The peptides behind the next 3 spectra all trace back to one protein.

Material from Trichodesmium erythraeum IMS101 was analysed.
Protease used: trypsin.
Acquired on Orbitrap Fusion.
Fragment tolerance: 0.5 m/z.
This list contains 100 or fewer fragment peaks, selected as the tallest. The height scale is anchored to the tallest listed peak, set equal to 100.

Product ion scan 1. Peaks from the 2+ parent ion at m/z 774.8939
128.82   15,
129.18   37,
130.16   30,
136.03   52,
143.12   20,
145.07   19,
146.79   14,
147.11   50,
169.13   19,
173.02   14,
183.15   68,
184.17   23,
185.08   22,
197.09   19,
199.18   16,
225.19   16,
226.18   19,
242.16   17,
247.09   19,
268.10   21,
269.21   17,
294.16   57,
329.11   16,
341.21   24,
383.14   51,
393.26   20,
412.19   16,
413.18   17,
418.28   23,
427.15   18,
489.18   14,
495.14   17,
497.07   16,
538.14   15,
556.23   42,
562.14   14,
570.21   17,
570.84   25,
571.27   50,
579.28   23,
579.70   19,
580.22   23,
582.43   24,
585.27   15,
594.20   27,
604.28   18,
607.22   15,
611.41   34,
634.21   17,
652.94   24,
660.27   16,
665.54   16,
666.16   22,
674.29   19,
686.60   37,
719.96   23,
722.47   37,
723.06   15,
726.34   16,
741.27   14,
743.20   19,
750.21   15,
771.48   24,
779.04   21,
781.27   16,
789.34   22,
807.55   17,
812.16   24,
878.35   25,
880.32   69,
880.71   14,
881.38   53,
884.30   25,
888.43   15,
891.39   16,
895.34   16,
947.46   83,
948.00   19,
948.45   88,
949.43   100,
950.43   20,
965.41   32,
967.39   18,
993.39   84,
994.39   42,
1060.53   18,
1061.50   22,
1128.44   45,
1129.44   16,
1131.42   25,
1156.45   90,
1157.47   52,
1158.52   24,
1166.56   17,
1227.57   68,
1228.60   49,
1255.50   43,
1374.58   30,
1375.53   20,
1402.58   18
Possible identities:
- [-17.0265]-QRDPNTGAGIYVFK 0.99
Assigned peaks: {"147.11": "y1", "294.16": "y2", "393.26": "y3", "556.23": "y4", "726.34": "y6", "1166.56": "y11", "268.10": "b2", "383.14": "b3", "594.20": "b5", "880.32": "b9", "993.39": "b10", "1156.45": "b11", "1255.50": "b12", "1402.58": "b13", "538.14": "y4-H2O", "136.03": "imm Y", "994.39": "b10+i", "1157.47": "b11+i"}

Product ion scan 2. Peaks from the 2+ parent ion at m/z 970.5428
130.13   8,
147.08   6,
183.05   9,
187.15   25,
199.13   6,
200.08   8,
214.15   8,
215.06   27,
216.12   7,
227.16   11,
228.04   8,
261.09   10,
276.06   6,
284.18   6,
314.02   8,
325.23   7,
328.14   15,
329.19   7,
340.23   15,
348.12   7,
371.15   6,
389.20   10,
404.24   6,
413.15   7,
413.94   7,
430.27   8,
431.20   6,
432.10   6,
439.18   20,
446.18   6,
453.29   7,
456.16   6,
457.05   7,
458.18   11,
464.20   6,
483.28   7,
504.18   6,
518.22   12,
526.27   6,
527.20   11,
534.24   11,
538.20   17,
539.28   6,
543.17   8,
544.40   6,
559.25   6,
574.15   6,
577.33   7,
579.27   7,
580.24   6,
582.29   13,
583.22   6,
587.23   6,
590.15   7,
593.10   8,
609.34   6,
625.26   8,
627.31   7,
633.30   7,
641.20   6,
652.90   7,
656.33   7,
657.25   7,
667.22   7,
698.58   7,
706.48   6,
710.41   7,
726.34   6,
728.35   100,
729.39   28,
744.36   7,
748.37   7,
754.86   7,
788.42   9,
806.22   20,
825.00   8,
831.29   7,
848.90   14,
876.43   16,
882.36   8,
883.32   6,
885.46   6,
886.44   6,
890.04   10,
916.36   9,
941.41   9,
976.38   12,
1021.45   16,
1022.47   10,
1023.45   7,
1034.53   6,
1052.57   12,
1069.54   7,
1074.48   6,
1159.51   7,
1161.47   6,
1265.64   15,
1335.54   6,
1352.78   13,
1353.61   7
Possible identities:
- TIILM[+15.9949]SPVQNVPIELEK 0.99
Assigned peaks: {"147.08": "y1", "276.06": "y2", "389.20": "y3", "518.22": "y4", "728.35": "y6", "941.41": "y8", "1069.54": "y9", "1265.64": "y11", "633.30": "y11^2", "1352.78": "y12", "215.06": "b2", "328.14": "b3", "371.15": "y3-H2O", "710.41": "y6-H2O", "1052.57": "y9-NH3", "657.25": "b6-H2O", "187.15": "a2", "744.36": "a7", "729.39": "y6+i", "1353.61": "y12+i"}

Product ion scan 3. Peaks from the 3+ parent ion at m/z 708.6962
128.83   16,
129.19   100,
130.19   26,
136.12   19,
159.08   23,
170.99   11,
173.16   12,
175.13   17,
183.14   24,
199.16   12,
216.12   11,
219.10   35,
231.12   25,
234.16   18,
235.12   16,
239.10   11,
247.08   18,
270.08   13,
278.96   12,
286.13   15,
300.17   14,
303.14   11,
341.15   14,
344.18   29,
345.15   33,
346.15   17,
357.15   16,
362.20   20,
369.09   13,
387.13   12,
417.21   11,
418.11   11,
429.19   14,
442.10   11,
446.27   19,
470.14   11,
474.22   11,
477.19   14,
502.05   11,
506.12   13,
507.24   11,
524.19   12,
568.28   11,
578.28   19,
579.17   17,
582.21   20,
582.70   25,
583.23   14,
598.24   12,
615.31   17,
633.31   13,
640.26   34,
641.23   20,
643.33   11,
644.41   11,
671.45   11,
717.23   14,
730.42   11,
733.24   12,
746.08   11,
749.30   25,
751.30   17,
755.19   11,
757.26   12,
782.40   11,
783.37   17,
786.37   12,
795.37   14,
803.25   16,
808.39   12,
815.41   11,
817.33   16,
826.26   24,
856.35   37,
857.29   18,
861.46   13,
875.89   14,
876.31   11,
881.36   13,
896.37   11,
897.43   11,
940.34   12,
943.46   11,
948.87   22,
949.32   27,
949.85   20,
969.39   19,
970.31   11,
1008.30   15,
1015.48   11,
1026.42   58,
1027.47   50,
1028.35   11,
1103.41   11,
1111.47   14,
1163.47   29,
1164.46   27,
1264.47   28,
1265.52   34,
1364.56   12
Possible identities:
- KVFVWTVTHGITDYDQSK 0.99
Assigned peaks: {"234.16": "y2", "362.20": "y3", "477.19": "y4", "239.10": "y4^2", "640.26": "y5", "755.19": "y6", "856.35": "y7", "969.39": "y8", "1026.42": "y9", "1163.47": "y10", "582.21": "y10^2", "1264.47": "y11", "875.89": "y15^2", "948.87": "y16^2", "474.22": "b4", "578.28": "b10^2", "129.19": "y1-H2O", "216.12": "y2-H2O", "344.18": "y3-H2O", "345.15": "y3-NH3", "357.15": "b3-H2O", "643.33": "b5-NH3", "943.46": "b8-H2O", "446.27": "a4", "136.12": "imm Y", "159.08": "imm W", "857.29": "y7+i", "970.31": "y8+i"}

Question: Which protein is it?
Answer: Uncharacterized AAA domain-containing protein ycf46 (Tery_1047, Q117A5).

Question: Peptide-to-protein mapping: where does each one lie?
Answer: KVFVWTVTHGITDYDQSK (41-58), QRDPNTGAGIYVFK (78-91), TIILMSPVQNVPIELEK (119-135).

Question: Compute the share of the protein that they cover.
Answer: Residues covered: 49; residues in the protein: 506; coverage: 10%.